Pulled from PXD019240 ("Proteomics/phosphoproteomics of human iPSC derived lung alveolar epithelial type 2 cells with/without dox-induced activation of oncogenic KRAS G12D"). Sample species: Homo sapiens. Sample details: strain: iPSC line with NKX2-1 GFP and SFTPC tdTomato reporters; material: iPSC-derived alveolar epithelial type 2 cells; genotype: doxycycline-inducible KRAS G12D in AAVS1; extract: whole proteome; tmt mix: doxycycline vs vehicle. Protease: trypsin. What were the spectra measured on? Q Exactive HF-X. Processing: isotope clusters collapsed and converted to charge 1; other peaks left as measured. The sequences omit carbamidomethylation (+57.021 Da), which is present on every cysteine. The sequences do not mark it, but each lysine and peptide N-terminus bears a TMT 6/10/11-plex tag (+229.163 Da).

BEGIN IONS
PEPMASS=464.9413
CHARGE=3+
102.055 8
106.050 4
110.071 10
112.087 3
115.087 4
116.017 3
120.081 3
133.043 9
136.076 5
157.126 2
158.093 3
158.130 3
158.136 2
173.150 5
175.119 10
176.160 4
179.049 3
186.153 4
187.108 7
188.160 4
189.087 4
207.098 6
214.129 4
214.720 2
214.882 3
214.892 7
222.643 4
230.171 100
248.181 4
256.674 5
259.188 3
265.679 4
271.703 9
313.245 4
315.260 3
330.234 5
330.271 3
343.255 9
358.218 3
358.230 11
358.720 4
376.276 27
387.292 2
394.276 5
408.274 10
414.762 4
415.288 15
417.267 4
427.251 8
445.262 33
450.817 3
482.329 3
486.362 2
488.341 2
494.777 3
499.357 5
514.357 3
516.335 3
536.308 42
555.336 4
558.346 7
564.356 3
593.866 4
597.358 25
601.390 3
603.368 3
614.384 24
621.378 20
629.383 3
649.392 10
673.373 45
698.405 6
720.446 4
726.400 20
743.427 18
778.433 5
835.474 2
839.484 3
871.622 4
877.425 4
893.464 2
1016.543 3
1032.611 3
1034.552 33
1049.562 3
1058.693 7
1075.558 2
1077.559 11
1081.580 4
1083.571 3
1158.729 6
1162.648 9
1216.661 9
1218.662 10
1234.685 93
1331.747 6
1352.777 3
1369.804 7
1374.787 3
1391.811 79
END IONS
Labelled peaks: 106.050 y1 +S; 207.098 y2 +T; 564.356 y3 +K; 621.378 y4 +G; 720.446 y5 +V; 835.474 y6 +D; 358.230 b1 +Q; 445.262 b2 +S; 558.346 b3 +I; 673.373 b4 +D; 593.866 b7^2+ +VGK; 189.087 y2-H2O; 603.368 y4-H2O; 427.251 b2-H2O; 330.234 a1; 417.267 a2; 230.171 whole tag
Peptide call: QSIDVGKTS - almost certain, 99%
PTMs: only the fixed ones
Formula: C54[13C]8H107N13[15N]2O20
Calculated mass: 1391.8026 Da
Bond coverage: 8 of 8
From protein: Adrenodoxin, mitochondrial (FDX1, P10109)
Protein positions: 176-184
Observed mass: 1391.802 Da
Stretches of unproven order: none
Likely also present: IRDELCK (3+, m/z 464.61): 376.276 y1; 499.357 b2; 536.308 y2; 614.384 b3; 649.392 y3; 743.427 b4; 778.433 y4; 893.464 y5; 1016.543 b6; 1049.562 y6